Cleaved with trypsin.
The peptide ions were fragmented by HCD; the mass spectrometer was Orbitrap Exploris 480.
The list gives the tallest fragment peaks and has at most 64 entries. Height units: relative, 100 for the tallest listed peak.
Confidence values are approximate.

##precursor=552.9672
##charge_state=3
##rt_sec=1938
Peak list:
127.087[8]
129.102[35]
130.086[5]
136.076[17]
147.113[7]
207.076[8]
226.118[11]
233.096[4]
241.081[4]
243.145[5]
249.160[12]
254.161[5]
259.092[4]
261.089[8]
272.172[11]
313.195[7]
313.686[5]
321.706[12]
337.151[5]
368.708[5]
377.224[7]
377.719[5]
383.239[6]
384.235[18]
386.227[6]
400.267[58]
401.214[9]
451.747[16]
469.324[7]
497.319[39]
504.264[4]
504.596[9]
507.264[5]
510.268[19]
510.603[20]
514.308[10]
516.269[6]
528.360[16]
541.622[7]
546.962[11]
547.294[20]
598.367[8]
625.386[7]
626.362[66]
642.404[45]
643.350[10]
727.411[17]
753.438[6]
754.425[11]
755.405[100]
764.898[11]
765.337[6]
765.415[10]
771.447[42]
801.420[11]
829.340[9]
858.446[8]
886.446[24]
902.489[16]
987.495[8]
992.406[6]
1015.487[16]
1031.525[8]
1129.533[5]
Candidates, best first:
1. (+57.02)-RVALEEMENKPRK (confidence 0.55)
Ions assigned: y1-18 = 129.102 | y1-17 = 130.086 | y1 = 147.113 | int(EM-28) = 233.096 | int(EE-18) = 241.081 | int(NK) = 243.145 | int(PR) = 254.161 | int(EE) = 259.092 | int(EM) = 261.089 | b2 = 313.195 | b5^2 = 313.686 | y5^2 = 321.706 | y6-18^2 = 377.224 | y3-17 = 383.239 | b3 = 384.235 | y6^2 = 386.227 | y3 = 400.267 | y7^2 = 451.747 | a4 = 469.324 | b4 = 497.319 | y8-18^2 = 507.264 | y8^2 = 516.269 | y4 = 528.360 | parent-18^3 = 546.962 | parent-17^3 = 547.294 | a5 = 598.367 | b5 = 626.362 | y5 = 642.404 | a6 = 727.411 | y6-18 = 753.438 | y6-17 = 754.425 | b6 = 755.405 | y6 = 771.447 | a7 = 858.446 | b7 = 886.446 | y7 = 902.489 | a8 = 987.495 | b8 = 1015.487 | y8 = 1031.525 | b9 = 1129.533